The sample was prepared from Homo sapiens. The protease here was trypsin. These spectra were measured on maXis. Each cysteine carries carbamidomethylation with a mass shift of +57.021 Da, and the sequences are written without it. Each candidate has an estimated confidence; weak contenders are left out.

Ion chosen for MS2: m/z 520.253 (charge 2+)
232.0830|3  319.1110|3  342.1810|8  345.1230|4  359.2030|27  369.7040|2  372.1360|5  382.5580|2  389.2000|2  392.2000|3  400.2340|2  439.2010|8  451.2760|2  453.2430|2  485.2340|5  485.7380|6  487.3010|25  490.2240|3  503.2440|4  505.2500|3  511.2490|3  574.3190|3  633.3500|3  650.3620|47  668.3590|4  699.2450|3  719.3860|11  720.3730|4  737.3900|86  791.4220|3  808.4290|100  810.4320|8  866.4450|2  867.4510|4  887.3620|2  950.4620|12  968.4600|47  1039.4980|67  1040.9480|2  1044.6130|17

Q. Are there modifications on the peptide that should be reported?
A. No, none to report.

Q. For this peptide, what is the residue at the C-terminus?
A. That is arginine (R).

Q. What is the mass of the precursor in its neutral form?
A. 1038.491 Da. Working: subtract the proton mass 1.00728 from the m/z, then multiply by 2.

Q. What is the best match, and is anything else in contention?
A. ACASYKPSR
ID confidence: very high

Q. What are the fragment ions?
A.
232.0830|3[n/a]  319.1110|3[n/a]  342.1810|8[n/a]  345.1230|4[n/a]  359.2030|27[y3]  369.7040|2[n/a]  372.1360|5[b4-H2O]  382.5580|2[n/a]  389.2000|2[n/a]  392.2000|3[n/a]  400.2340|2[n/a]  439.2010|8[n/a]  451.2760|2[n/a]  453.2430|2[n/a]  485.2340|5[n/a]  485.7380|6[n/a]  487.3010|25[y4]  490.2240|3[n/a]  503.2440|4[n/a]  505.2500|3[n/a]  511.2490|3[parent-H2O^2]  574.3190|3[n/a]  633.3500|3[n/a]  650.3620|47[y5]  668.3590|4[n/a]  699.2450|3[n/a]  719.3860|11[y6-H2O]  720.3730|4[y6-NH3]  737.3900|86[y6]  791.4220|3[n/a]  808.4290|100[y7]  810.4320|8[n/a]  866.4450|2[n/a]  867.4510|4[n/a]  887.3620|2[n/a]  950.4620|12[n/a]  968.4600|47[y8]  1039.4980|67[parent]  1040.9480|2[n/a]  1044.6130|17[n/a]

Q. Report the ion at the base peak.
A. The ion observed at m/z 808.4290 is y7. It represents the last 7 residues (ASYKPSR), charge 1+.

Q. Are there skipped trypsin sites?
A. No site was missed.

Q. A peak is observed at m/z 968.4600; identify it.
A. The ion observed at m/z 968.4600 is y8. It represents the last 8 residues (CASYKPSR), charge 1+.